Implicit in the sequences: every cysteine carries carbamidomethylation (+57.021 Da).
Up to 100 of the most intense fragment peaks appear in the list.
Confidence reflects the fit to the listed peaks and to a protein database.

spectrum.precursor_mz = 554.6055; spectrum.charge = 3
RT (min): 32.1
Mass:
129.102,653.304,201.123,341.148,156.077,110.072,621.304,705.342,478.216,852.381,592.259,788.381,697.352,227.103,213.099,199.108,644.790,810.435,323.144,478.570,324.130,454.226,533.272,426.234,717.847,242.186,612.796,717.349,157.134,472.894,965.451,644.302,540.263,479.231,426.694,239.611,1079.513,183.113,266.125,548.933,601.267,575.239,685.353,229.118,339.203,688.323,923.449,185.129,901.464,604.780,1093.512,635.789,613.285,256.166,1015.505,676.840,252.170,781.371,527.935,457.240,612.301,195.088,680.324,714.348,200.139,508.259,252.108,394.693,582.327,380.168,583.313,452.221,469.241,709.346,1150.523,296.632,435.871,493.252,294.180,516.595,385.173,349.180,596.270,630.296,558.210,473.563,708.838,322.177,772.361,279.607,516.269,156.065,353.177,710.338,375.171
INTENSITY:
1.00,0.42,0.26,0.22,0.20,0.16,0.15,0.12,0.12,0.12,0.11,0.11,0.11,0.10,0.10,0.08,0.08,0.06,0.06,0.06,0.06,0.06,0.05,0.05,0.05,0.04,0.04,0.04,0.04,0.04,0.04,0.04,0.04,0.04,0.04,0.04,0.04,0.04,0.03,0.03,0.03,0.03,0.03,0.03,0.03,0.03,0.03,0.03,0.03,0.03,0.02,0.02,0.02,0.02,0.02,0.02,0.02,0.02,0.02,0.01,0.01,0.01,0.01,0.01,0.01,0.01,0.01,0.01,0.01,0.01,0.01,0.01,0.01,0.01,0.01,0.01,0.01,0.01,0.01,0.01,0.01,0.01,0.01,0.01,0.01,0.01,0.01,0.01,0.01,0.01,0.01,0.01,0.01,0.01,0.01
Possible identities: {"DLKPENIM(+15.99)LNHQGH": "99%"}
PTMs: oxidation on M8 | Elemental formula: C70H112N22O23S | Calculated mass: 1660.7991 Da
Peak assignments:
110.072,immonium H
156.077,y1
195.088,y2-H2O
199.108,PE-CO internal
201.123,a2
213.099,y2
227.103,PE internal
229.118,b2
239.611,y4²⁺
242.186,LK internal
252.108,NH internal
266.125,HQ internal
296.632,y5²⁺
323.144,y3-H2O
324.130,y3-NH3
339.203,b3-H2O
341.148,PEN internal
349.180,b6²⁺
353.177,y6²⁺
375.171,NIM(+15.99) internal
380.168,NHQ internal
394.693,y7-CH4SO²⁺
426.694,y7²⁺
435.871,y11³⁺
454.226,PENI internal
469.241,KPEN internal
478.216,y4
478.570,y12³⁺
479.231,b8²⁺
493.252,LNHQ internal
508.259,y9-CH4SO²⁺
516.269,y13³⁺
533.272,parent-CH4SO³⁺
540.263,y9²⁺
548.933,parent-NH3³⁺
575.239,y5-NH3
583.313,b5
592.259,y5
596.270,y10-NH3²⁺
601.267,PENIM(+15.99) internal
604.780,y10²⁺
621.304,y11-CH4SO²⁺
644.302,y11-H2O²⁺
644.790,y11-NH3²⁺
653.304,y11²⁺
680.324,b6-NH3
685.353,y12-CH4SO²⁺
688.323,y6-NH3
697.352,b6
705.342,y6
708.838,y12-NH3²⁺
709.346,y12-NH3²⁺ iso1
714.348,PENIM(+15.99)L internal
717.349,y12²⁺
717.847,y12²⁺ iso1
788.381,y7-CH4SO
810.435,b7
852.381,y7
901.464,y8-CH4SO
965.451,y8
1015.505,y9-CH4SO
1079.513,y9

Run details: Source organism: Homo sapiens. Peptide fragmentation: HCD.